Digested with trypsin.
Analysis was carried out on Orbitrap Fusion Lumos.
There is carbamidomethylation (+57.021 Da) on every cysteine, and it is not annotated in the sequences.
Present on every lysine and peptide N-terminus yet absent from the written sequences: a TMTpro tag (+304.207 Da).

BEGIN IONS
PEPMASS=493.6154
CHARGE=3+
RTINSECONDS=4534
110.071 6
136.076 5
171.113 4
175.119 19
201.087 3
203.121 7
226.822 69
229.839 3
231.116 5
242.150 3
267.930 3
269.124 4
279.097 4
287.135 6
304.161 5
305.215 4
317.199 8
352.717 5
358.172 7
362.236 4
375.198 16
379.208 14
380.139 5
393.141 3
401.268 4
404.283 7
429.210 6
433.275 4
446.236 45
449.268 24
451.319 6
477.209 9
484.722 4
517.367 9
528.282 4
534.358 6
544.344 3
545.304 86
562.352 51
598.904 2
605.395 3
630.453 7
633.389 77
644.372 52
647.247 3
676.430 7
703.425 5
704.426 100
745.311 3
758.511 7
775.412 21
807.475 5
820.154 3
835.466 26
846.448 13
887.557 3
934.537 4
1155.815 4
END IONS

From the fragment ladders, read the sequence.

For precursor m/z 493.6154 and charge 3+: neutral mass 1477.824 Da.

y ladder as read from the C-terminus, with water plus a proton (19.018) as the base:
y1 175.119: +156.101 = R
y2 304.161: +129.042 = E
y3 375.198: +71.037 = A
y4 446.236: +71.038 = A
y5 545.304: +99.068 = V
y6 644.372: +99.068 = V
y7 775.412: +131.040 = M
y8 846.448: +71.036 = A
Difference between MH+ and the last y ion: 632.38 = a gap, not read here

b series | from N-terminus | start H+ (1.007):
b1 362.236: +361.229 = G with the terminal +304.21
b2 449.268: +87.032 = S
b3 562.352: +113.084 = L/I
b4 633.389: +71.037 = A
b5 704.426: +71.037 = A
b6 835.466: +131.040 = M
b7 934.537: +99.071 = V

The matching peptide is GSLAAMVVAAER; 1477.825 Da is its calculated mass. Caveat: nothing in these steps tells L from I.

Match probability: 99%
Identified fragments: y1 (175.119), y2 (304.161), y3 (375.198), y4 (446.236), y5 (545.304), y6 (644.372), y7 (775.412), y8 (846.448), b1 (362.236), b2 (449.268), b3 (562.352), b4 (633.389), b5 (704.426), b6 (835.466), b7 (934.537), y2-NH3 (287.135), y3-NH3 (358.172), y4-NH3 (429.210), y5-NH3 (528.282), y7-H2O^2+ (379.208), b3-H2O (544.344), a3 (534.358), a4 (605.395), a5 (676.430), a6 (807.475), int. VA (171.113), int. AE (201.087), int. MV-CO (203.121), int. MV (231.116), int. VAA (242.150), cleaved tag (305.215)